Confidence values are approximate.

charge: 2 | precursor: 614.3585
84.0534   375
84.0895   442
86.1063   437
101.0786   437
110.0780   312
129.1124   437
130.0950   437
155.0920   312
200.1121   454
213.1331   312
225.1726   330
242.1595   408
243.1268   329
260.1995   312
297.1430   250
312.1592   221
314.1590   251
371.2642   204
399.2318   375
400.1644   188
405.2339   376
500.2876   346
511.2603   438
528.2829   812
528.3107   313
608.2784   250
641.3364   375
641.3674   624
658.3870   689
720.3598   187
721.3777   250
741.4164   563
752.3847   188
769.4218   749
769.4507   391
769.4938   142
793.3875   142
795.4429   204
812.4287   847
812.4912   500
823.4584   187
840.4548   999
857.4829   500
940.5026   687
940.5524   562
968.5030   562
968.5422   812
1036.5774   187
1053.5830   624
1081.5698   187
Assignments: 129.1124 -> a1; 260.1995 -> y2; 399.2318 -> b3; 500.2876 -> a4; 511.2603 -> b4-NH3; 528.2829 -> b4; 641.3674 -> b5; 752.3847 -> b6-NH3; 769.4218 -> b6; 840.4548 -> b7; 940.5026 -> y8-H2O; 968.5030 -> b8; 1053.5830 -> y9-H2O
Best match: RLEEIQAQLK [99%]
Mods: none; Chemical formula: C53H94N16O17; Mass error: +3.4 ppm; Explained intensity: 35%; Organism: Helicobacter pylori; Neutral mass: 1226.702 Da; Order not shown by the fragments: R1-E3, L9-K10

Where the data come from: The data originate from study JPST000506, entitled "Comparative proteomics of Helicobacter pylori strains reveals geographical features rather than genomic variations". Sample conditions: organism: Helicobacter pylori. The digest was prepared with trypsin.